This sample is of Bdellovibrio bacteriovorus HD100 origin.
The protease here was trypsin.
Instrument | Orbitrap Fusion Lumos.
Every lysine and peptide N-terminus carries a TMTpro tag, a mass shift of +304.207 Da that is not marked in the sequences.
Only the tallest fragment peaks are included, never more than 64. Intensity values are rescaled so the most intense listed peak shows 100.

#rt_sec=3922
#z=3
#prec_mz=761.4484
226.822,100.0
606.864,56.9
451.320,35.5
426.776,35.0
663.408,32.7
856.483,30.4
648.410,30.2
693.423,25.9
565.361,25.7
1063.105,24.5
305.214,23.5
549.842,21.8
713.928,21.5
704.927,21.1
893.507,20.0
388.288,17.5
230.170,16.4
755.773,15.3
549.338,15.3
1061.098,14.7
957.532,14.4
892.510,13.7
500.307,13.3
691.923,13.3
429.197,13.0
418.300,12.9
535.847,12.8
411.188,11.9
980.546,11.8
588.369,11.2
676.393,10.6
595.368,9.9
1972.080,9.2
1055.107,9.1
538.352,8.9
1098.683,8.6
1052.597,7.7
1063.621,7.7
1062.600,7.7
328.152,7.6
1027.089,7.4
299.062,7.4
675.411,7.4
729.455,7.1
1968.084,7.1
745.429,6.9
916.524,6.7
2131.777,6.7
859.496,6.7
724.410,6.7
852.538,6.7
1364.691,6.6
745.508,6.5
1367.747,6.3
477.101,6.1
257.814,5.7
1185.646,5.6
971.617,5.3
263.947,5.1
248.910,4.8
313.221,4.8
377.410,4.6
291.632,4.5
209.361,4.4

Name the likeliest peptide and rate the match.
KDFVNLTYQNK
Conf.: 99%

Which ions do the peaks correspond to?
[(305.21, "intact tag"), (426.78, "b2++"), (451.32, "y1"), (500.31, "b3++"), (549.84, "b4++"), (565.36, "y2"), (606.86, "b5++"), (663.41, "b6++"), (675.41, "y3-H2O"), (676.39, "y3-NH3"), (693.42, "y3"), (704.93, "b7-H2O++"), (713.93, "b7++"), (755.77, "precursor-NH3+++"), (852.54, "b2"), (856.48, "y4"), (859.50, "b9++"), (916.52, "b10++"), (957.53, "y5"), (971.62, "a3"), (1052.60, "y6-H2O"), (1098.68, "b4")]